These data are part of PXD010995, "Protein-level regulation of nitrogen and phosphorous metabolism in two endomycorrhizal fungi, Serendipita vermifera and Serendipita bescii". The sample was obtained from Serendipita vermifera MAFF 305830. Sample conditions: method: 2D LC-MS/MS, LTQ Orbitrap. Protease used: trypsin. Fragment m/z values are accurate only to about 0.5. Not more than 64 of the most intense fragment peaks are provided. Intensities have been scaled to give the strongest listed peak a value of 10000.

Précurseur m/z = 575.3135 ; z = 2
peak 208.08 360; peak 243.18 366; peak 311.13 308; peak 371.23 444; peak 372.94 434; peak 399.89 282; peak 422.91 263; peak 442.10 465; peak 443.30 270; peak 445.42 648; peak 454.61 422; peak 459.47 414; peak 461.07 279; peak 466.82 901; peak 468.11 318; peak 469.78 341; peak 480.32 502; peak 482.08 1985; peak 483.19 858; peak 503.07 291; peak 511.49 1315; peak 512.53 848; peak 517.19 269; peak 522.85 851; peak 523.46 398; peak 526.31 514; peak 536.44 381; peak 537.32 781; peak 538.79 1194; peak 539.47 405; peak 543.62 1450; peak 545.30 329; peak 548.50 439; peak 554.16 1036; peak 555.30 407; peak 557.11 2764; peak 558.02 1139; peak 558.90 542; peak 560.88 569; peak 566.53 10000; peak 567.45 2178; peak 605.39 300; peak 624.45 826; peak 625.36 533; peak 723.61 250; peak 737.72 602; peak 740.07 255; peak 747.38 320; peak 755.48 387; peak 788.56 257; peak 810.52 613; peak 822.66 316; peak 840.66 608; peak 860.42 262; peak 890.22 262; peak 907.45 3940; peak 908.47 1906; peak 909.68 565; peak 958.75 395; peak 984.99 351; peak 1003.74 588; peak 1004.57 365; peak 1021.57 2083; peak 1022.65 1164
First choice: KNPSVGSVAYK
ID confidence: 99%
Modified residues: none
Chemical formula: C51H84N14O16
Calculated mass: 1148.6190 Da
Precursor mass error: -5.7 ppm
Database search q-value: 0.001
Neutral mass: 1148.612 Da
Residues the ladder does not order: G6-S7, V8-A9, Y10-K11
Peak annotations:
b2 243.18
y4 480.32
y10++ 511.49
b5 526.31
precursor-H2O++ 566.53
y6 624.45
y7 723.61
y8 810.52
b9-H2O 822.66
b9 840.66
y9 907.45
y9 iso1 908.47
y10 1021.57
y10 iso1 1022.65